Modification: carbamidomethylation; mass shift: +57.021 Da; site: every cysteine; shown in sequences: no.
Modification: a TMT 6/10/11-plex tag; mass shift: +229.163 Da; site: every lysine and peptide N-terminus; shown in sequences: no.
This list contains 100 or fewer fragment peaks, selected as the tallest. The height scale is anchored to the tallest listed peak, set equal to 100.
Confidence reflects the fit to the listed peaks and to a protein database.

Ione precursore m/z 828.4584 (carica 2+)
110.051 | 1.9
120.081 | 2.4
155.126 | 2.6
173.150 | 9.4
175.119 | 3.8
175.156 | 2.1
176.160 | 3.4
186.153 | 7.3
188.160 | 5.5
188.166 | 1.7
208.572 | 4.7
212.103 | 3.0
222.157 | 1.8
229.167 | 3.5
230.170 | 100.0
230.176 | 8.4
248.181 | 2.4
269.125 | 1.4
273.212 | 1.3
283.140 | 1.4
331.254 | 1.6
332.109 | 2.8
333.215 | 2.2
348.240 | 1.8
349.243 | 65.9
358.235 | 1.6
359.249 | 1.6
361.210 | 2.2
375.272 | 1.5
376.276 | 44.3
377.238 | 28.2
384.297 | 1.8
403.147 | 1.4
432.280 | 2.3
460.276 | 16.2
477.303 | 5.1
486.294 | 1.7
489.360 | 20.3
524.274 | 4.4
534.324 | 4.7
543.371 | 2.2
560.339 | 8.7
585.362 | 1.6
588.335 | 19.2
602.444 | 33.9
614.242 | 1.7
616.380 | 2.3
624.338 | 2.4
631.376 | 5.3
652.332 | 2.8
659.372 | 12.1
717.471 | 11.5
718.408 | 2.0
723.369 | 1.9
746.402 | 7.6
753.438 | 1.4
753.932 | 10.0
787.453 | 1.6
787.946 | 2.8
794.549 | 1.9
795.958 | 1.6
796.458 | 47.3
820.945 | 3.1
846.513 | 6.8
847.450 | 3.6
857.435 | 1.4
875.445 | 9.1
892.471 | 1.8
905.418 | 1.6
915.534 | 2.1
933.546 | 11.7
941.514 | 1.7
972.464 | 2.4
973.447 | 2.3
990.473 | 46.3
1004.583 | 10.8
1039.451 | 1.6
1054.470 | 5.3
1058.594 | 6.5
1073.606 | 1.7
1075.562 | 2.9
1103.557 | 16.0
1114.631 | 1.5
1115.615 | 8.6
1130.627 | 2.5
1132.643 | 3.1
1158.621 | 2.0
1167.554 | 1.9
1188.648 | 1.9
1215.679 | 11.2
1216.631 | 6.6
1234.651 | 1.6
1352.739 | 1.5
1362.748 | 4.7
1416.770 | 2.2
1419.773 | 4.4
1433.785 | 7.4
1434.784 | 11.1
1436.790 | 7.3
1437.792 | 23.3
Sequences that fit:
1. FM[Oxidation]QASEDLLK - 99%
PTMs: oxidation on M2; Monoisotopic mass: 1654.9006 Da; Share of listed intensity explained: 70%; Neutral mass: 1654.902 Da; Residues the ladder does not order: none
Peaks accounted for:
376.28 → y1
489.36 → y2
602.44 → y3
717.47 → y4
846.51 → y5
933.55 → y6
1004.58 → y7
1132.64 → y8
377.24 → b1
524.27 → b2
652.33 → b3
723.37 → b4
1054.47 → b7
1167.55 → b8
359.25 → y1-NH3
915.53 → y6-H2O
1114.63 → y8-H2O
1115.62 → y8-NH3
1215.68 → y9-CH4SO
460.28 → b2-CH4SO
588.34 → b3-CH4SO
659.37 → b4-CH4SO
746.40 → b5-CH4SO
875.45 → b6-CH4SO
990.47 → b7-CH4SO
1103.56 → b8-CH4SO
349.24 → a1
624.34 → a3
796.46 → prec-CH4SO^2
332.11 → internal-SED
403.15 → internal-ASED
120.08 → immonium F
230.17 → cleaved tag

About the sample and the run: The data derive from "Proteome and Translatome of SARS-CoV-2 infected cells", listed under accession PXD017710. The sample analysed here came from Homo sapiens. Experimental condition: run type: fraction series; material: cells; fraction: 5. The protease here was trypsin. Peptides were fragmented with HCD and the spectra were recorded on Q Exactive HF.